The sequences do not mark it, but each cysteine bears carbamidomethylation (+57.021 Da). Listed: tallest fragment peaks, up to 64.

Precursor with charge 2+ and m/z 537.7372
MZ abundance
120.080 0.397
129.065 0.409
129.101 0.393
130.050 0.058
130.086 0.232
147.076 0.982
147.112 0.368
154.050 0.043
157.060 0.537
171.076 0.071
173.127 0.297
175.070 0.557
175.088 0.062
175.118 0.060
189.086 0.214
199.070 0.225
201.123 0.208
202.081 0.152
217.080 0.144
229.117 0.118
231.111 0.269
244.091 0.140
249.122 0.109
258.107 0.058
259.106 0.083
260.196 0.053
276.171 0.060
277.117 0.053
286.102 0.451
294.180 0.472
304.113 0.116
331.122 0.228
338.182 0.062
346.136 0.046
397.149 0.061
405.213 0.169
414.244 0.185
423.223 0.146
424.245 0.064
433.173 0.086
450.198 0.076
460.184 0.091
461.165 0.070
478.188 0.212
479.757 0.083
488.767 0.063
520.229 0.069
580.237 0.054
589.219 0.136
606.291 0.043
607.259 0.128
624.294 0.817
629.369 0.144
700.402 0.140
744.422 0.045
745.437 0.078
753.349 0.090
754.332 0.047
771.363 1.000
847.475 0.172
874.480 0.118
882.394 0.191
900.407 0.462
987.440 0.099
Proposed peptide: SSEFSNEFK (prob. 99%)
Modified residues: none
Molecular formula: C47H67N11O18
Theoretical neutral mass: 1073.4666 Da
Error: -6.2 ppm
Order not shown by the fragments: S5-N6
Labelled peaks: 120.080 [F immonium], 129.101 [y1-H2O], 130.086 [y1-NH3], 147.076 [a2], 147.112 [y1], 157.060 [b2-H2O], 175.070 [b2], 189.086 [internal-SE-CO], 199.070 [internal-SE-H2O], 202.081 [internal-SN], 217.080 [internal-SE], 244.091 [internal-NE], 249.122 [internal-EF-CO], 259.106 [internal-EF-H2O], 276.171 [y2-H2O], 277.117 [internal-EF], 286.102 [b3-H2O], 294.180 [y2], 304.113 [b3], 331.122 [internal-SNE], 405.213 [y3-H2O], 423.223 [y3], 433.173 [b4-H2O], 478.188 [internal-EFSN], 606.291 [y5-H2O], 624.294 [y5], 753.349 [y6-H2O], 754.332 [y6-NH3], 771.363 [y6], 882.394 [y7-H2O], 900.407 [y7], 987.440 [y8]

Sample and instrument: Digestion enzyme: trypsin. Measured on Orbitrap Exploris 480 (HCD).